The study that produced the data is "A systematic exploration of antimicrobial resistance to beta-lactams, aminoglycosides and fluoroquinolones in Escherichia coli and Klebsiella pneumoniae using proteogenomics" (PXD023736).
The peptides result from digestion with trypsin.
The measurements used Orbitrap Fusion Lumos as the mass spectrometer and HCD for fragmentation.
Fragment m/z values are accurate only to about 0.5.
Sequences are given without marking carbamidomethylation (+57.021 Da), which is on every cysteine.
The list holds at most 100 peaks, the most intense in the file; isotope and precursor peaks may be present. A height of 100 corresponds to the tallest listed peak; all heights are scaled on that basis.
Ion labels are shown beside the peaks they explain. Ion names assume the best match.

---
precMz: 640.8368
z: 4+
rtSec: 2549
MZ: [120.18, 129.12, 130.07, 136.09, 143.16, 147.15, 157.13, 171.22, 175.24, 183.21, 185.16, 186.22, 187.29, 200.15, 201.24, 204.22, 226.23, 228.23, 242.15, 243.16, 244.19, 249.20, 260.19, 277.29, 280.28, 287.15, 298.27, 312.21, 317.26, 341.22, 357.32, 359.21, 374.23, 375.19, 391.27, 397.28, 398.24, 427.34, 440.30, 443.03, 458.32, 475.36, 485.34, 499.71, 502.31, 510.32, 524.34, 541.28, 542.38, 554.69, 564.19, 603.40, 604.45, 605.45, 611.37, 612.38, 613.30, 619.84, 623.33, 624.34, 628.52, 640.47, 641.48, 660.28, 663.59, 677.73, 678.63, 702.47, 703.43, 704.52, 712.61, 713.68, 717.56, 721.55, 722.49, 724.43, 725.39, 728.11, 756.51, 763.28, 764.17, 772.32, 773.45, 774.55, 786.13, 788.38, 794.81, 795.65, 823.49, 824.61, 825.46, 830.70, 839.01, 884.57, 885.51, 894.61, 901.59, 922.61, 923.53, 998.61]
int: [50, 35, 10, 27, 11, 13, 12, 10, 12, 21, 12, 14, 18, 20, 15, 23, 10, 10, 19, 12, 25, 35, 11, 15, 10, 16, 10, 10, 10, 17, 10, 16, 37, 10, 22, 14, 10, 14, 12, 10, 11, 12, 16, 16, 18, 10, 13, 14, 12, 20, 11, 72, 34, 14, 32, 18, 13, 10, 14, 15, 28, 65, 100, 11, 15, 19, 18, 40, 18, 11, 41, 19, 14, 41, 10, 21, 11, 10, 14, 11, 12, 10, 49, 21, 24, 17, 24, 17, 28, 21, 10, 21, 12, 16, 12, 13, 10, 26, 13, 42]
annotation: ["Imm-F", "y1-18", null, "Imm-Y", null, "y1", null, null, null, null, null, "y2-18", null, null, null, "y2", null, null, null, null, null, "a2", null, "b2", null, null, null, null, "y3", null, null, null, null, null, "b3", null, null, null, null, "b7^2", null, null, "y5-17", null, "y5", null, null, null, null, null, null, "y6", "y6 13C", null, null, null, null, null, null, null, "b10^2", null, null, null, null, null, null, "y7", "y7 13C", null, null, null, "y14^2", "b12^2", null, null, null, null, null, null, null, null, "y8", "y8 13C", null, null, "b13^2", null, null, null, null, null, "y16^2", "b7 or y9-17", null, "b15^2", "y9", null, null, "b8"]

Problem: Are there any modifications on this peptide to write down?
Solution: No.

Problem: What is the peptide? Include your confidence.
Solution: LYNLKDHNEQVSFAQAVTQGLGK, 0.99

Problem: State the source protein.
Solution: Threonine synthase (thrC, P00934), residues 3 to 25.